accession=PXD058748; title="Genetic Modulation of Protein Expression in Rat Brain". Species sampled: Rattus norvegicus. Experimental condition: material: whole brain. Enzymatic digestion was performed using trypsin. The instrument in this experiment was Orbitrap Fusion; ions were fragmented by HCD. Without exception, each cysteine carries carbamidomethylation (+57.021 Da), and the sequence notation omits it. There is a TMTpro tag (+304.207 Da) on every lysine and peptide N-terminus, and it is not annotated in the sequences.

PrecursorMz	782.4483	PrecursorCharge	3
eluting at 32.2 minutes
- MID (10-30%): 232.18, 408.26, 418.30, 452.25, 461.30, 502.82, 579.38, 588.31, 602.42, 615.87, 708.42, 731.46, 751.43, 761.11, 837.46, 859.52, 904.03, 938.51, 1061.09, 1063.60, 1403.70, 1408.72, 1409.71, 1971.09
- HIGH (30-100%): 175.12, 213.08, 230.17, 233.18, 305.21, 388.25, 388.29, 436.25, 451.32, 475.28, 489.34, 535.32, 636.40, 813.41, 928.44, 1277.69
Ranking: {"M[Oxidation]SPKPELTEEQK": 0.99}
PTMs: oxidation on M1; Formula: C84[13C]21H176N18[15N]6O32S; Monoisotopic mass: 2344.3130 Da; Error: +4.3 ppm; Share of listed intensity explained: 33%; Backbone bonds with an ion: 8 of 11; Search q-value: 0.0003; Protein match: Centrin 2 (Cetn2, G3V9W0); Organism: Rattus norvegicus; Precursor neutral mass: 2344.323 Da
Annotation:
whole tag	305.21
y1	451.32
b1	452.25
b2-CH4SO	475.28
y2	579.38
y3	708.42
precursor-CH4SO+++	761.11
y4	837.46
y10++	904.03
y5	938.51
y8	1277.69